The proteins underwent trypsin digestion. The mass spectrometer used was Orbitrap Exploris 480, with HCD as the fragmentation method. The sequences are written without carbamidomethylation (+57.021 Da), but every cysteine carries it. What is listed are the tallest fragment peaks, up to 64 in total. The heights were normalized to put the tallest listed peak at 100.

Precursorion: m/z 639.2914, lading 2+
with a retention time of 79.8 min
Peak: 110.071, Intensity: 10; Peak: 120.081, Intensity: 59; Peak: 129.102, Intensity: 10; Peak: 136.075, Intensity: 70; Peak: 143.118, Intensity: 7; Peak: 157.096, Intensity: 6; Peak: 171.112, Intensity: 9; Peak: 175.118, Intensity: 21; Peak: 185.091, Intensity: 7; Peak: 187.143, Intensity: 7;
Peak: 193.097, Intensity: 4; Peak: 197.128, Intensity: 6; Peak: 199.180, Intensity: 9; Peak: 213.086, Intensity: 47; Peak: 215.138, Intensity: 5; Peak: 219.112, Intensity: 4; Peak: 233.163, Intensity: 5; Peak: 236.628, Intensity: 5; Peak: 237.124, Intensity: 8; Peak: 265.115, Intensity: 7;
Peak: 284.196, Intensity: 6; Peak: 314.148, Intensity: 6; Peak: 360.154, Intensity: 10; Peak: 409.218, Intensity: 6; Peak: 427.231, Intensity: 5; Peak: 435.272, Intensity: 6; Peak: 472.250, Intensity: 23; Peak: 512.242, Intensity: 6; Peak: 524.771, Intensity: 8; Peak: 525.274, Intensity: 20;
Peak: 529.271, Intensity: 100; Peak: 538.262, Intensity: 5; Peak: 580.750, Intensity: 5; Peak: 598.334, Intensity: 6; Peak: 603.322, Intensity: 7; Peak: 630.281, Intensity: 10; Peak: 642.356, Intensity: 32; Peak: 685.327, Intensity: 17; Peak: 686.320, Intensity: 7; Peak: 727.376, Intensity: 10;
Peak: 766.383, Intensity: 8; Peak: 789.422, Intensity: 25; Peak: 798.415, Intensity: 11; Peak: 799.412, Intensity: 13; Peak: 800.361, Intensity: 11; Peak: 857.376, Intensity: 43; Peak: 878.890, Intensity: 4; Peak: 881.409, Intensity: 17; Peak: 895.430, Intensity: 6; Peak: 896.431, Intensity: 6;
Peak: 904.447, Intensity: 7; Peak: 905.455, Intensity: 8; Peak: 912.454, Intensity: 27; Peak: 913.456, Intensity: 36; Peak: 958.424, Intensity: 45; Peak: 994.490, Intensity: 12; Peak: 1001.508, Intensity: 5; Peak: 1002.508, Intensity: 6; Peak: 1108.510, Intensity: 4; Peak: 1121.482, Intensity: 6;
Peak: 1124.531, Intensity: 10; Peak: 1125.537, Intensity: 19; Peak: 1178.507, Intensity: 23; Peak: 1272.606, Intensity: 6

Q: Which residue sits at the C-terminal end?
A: Arginine, i.e. R.

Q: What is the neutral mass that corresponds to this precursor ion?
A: From (m/z − 1.00728) × 2 we get 1276.568 Da.

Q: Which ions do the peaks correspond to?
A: 175.118 -> y1 +R; 409.218 -> y3 +SF; 538.262 -> y4 +E; 685.327 -> y5 +F; 800.361 -> y6 +D; 857.376 -> y7 +G; 958.424 -> y8 +T; 1121.482 -> y9 +Y; 1178.507 -> y10 +G; 157.096 -> b2 +VG; 580.750 -> y10-H2O^2; 129.102 -> a2; 630.281 -> precursor-H2O^2; 120.081 -> Imm-F; 136.075 -> Imm-Y

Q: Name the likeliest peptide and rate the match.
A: VGYTGDFESFR - very high, 99%
Likely also present: LLAHYEANPDFIGPAER, charge 3, m/z 638.32; its peaks: 435.272 -> b4; 472.250 -> y4; 529.271 -> y5; 598.334 -> b5; 642.356 -> y6; 727.376 -> b6; 789.422 -> y7; 798.415 -> b7; 904.447 -> y8; 912.454 -> b8; 1001.508 -> y9; 1124.531 -> b10